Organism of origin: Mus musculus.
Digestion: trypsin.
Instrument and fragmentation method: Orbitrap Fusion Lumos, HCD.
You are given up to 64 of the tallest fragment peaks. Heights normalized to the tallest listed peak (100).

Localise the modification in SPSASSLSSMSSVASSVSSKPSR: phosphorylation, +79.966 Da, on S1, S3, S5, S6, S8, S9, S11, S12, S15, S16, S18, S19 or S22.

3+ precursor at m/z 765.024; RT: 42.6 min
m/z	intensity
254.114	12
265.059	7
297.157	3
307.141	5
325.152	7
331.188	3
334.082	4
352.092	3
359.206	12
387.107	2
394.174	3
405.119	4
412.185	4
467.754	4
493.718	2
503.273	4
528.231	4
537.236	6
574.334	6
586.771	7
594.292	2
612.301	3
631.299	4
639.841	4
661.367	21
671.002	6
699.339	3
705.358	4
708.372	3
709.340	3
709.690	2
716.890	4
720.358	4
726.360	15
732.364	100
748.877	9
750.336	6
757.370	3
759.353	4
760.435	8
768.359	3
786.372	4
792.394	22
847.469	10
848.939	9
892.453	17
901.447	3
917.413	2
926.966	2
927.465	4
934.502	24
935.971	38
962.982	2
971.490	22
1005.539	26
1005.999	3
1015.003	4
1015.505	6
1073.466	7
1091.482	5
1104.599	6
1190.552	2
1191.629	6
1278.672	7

b2 at 265.059 and y21^2 at 1015.003 will fit S1 but will not fit S3. The evidence from b2 at 265.059, y19^2 at 935.971 and y20^2 at 971.490 fits S1 and not S5. The assignment to S1 agrees with y18^2 at 892.453, y19^2 at 935.971 and y20^2 at 971.490, while the assignment to S6 does not. So it is S1: S(+79.97)PSASSLSSMSSVASSVSSKPSR.

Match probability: 98%
Explained peaks: precursor-H3PO4^3 = 732.364; y19^2 = 935.971; y10 = 1005.539; y9 = 934.502; y16^2 = 792.394; y20^2 = 971.490; y6 = 661.367; y18^2 = 892.453; b3-H3PO4 = 254.114; y3 = 359.206; y8 = 847.469; y17^2 = 848.939; y15^2 = 748.877; y7 = 760.435; b2 = 265.059; y13 = 1278.672; b4-H3PO4 = 325.152; y12 = 1191.629; y21^2+i = 1015.505; y11 = 1104.599; y5 = 574.334; b12-H3PO4 = 1091.482; b4-H2O = 405.119; y9^2 = 467.754; y13^2 = 639.841; b3-H2O = 334.082; y10^2 = 503.273; y21^2 = 1015.003; precursor-NH3^3 = 759.353; b9-H3PO4 = 786.372; y14^2 = 705.358; b5-H3PO4 = 412.185; y19-H2O^2+i = 927.465; y21-H2O^2 = 1005.999; b7-H3PO4 = 612.301; b3 = 352.092; y6^2 = 331.188; b8-H3PO4 = 699.339; y20-NH3^2 = 962.982; b13-H3PO4 = 1190.552; b10-H3PO4 = 917.413; y19-H2O^2 = 926.966